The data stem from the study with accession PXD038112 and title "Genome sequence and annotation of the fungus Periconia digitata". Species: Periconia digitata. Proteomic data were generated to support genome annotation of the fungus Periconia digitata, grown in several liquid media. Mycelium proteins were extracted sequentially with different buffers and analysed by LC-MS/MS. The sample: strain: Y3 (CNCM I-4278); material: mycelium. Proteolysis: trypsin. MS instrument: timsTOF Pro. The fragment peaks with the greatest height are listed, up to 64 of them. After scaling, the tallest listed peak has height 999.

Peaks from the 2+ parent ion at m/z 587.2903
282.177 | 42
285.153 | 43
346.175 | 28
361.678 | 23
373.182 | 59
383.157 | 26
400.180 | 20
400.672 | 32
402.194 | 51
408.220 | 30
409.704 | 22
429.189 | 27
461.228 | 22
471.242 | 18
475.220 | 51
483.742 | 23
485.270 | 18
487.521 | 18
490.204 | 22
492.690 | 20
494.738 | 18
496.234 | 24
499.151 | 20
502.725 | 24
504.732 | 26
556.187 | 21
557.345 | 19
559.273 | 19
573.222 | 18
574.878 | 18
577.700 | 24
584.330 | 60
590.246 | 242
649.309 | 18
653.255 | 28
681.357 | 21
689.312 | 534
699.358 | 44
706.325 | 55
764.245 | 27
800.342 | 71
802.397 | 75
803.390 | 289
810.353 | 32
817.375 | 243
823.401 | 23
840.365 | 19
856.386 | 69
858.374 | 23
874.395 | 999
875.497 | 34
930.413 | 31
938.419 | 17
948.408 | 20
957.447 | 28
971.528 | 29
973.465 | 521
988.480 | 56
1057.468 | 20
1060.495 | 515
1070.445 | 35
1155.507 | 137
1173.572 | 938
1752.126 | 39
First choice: ISVGQVDENGR (confidence 0.99)
PTMs: none | Formula: C47H80N16O19 | Precursor mass error: -10.7 ppm | Cleavages seen: 8 of 10 | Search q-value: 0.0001 | Protein's organism: Periconia digitata | Specificity: one end was not made by the enzyme
Marked peaks: 874.395 y8 | 1173.572 precursor | 689.312 y6 | 973.465 y9 | 1060.495 y10 | 817.375 y7 | 590.246 y5 | 800.342 y7-NH3 | 856.386 y8-H2O | 584.330 b6 | 475.220 y4 | 699.358 b7 | 285.153 internal-VGQ | 282.177 b3-H2O | 400.672 y7-NH3^2 | 346.175 y3 | 429.189 y8-NH3^2 | 681.357 b7-H2O | 400.180 y7-H2O^2 | 573.222 y5-NH3 | 485.270 b5